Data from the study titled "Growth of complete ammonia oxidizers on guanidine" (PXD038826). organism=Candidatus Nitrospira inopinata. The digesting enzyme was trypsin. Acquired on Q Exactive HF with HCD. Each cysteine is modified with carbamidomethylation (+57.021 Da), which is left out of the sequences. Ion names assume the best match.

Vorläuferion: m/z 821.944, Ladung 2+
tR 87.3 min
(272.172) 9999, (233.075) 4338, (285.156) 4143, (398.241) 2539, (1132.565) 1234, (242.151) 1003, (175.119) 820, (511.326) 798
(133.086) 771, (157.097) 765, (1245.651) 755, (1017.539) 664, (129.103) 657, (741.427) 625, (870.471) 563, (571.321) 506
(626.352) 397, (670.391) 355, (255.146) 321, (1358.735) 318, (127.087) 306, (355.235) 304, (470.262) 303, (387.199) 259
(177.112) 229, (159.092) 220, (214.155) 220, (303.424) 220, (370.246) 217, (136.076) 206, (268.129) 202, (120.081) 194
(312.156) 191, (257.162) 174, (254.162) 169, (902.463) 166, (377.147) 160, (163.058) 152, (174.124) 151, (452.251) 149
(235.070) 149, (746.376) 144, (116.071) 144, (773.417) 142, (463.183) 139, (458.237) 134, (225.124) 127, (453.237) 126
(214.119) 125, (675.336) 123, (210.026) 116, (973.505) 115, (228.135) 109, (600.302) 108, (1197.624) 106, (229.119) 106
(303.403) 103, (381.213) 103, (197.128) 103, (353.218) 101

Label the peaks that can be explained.
y1 +R 175.119
y2 +P 272.172
y3 +D 387.199
y4 +A 458.237
y5 +L 571.321
y6 +V 670.391
y7 +A 741.427
y8 +E 870.471
y9 +F 1017.539
y10 +D 1132.565
y11 +L 1245.651
y12 +L 1358.735
b1 +(carb)-I 157.097
b2 +Q 285.156
b3 +L 398.241
b4 +L 511.326
b5 +D 626.352
b6 +F 773.417
b7 +E 902.463
b8 +A 973.505
y2-H2O 254.162
y2-NH3 255.146
b2-NH3 268.129
b3-NH3 381.213
a1 129.103
a2 257.162
a3 370.246
int QL-CO 214.155
int LD 229.119
int QL 242.151
int QLL 355.235
int DFEA 463.183
int QLLD 470.262
F immonium 120.081

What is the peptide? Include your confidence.
  (carb)-IQLLDFEAVLADPR - 90%